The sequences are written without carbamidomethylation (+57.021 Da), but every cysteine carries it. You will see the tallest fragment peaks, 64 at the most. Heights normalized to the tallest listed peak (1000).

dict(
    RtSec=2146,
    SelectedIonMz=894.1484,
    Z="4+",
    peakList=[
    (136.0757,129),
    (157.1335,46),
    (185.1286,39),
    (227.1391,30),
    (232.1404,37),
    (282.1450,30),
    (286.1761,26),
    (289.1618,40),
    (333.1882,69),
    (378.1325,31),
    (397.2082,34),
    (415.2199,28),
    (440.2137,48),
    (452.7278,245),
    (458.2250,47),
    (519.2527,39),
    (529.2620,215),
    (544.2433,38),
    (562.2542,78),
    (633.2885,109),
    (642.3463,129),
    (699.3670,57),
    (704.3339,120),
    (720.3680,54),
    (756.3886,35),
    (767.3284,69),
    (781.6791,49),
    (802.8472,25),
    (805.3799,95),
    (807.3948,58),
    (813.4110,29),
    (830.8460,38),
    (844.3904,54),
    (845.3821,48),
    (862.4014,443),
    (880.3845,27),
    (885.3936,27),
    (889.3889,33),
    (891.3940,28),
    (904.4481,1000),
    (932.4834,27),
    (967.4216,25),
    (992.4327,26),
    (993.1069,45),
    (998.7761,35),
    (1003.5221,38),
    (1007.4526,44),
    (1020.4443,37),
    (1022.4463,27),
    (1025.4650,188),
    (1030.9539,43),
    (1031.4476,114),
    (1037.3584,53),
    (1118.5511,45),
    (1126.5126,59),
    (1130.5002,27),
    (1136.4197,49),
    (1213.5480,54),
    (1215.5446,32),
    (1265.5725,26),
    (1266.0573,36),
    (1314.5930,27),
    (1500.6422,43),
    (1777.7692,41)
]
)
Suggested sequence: ALTEM(ox)PDYQAADERPN(deam)NQPTTSTYGTANTENR
Chance of being right: 0.30
Alternative assignments: ALTEM(ox)PDYQAADERPNN(deam)QPTTSTYGTANTENR, probability 0.30; ALTEM(ox)PDYQ(deam)AADERPNNQPTTSTYGTANTENR, probability 0.20; other, probability 0.20
What each peak is, taking the likeliest candidate: y2 (289.16), y4 (519.25), y6 (704.33), y7 (805.38), y8 (862.40), y9 (1025.47), y10 (1126.51), y11 (1213.55), y12 (1314.59), b2 (185.13), b3 (286.18), b4 (415.22), b5 (562.25), b17^2 (967.42), b18^2 (1031.45), b20^2 (1130.50), y8-H2O (844.39), y8-NH3 (845.38), y9-H2O (1007.45), b4-H2O (397.21), b5-H2O (544.24), b18-H2O^2 (1022.45), b23-H2O^2 (1266.06), a2 (157.13), int(TEM(ox)) (378.13), imm. Y (136.08)

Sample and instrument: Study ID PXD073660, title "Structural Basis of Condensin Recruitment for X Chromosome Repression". The sample analysed here came from Caenorhabditis elegans. The sample: treatment: BS3 cross-linking; dose: 0.5 mM BS3; extract: in-gel trypsin digest of cross-linked bands. Cleaved with trypsin. Analysis was carried out on Orbitrap Ascend.